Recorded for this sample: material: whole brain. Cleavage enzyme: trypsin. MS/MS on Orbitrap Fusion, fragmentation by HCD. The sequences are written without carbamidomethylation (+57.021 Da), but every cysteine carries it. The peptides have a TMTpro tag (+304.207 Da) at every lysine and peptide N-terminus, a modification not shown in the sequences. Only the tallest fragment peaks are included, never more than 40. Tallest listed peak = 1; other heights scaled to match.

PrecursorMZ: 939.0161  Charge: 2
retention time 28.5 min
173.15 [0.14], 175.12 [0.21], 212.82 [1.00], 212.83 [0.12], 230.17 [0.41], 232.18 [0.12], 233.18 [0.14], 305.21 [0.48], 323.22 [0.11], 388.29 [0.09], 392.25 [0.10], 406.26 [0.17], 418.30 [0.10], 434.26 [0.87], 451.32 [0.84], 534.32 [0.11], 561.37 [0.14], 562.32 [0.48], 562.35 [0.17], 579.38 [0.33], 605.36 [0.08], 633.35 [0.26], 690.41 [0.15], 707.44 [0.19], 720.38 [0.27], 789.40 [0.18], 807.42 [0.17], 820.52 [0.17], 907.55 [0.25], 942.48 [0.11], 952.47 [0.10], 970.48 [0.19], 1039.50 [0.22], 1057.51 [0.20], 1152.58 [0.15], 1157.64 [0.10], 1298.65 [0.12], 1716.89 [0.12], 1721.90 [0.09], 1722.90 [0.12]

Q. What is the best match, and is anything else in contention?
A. EQASSYSLQQK (0.99)

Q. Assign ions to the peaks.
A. {"b1": 434.26, "y1": 451.32, "tag ion": 305.21, "b2": 562.32, "y2": 579.38, "b4": 720.38, "b3": 633.35, "y5": 907.55, "b7-H2O": 1039.50, "b7": 1057.51, "y3": 707.44, "b6": 970.48, "b5-H2O": 789.40, "y4": 820.52, "y2-NH3": 562.35, "b5": 807.42, "a1": 406.26, "y3-NH3": 690.41, "b8-H2O": 1152.58, "y2-H2O": 561.37, "b9": 1298.65, "a2": 534.32, "a6": 942.48, "b6-H2O": 952.47, "y7": 1157.64, "a3": 605.36}